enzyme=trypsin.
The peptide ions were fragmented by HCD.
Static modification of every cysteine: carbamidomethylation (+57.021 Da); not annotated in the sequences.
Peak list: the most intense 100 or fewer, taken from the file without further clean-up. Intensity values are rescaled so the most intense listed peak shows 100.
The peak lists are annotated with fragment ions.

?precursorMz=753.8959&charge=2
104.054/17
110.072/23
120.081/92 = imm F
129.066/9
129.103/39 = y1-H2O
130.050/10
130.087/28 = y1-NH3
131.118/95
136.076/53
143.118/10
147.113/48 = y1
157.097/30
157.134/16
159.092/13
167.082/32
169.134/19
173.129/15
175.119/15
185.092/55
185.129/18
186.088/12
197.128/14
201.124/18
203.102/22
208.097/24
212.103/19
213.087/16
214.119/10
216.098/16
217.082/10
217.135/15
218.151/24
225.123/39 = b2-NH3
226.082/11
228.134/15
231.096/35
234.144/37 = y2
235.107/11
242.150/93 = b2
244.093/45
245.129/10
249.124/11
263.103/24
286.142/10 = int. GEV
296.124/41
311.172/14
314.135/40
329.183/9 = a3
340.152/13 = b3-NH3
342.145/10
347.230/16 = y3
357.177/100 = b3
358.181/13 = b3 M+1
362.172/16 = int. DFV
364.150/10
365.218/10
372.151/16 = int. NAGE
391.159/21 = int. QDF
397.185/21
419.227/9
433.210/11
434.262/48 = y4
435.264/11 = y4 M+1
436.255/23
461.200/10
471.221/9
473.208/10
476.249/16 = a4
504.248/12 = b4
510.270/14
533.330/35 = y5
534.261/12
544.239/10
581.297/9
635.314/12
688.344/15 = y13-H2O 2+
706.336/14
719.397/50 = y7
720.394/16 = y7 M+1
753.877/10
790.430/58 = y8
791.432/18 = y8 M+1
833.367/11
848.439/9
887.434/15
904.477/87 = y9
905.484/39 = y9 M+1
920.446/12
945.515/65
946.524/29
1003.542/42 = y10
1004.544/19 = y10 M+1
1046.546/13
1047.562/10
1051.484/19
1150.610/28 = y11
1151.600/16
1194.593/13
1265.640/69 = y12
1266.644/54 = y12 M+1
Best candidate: LQDFVNAGEVSLSK (confident, 99%)
Molecular formula: C66H107N17O23
Error: +3.1 ppm
Share of listed intensity explained: 48%
Bonds covered: 11 of 13
Neutral mass: 1505.777 Da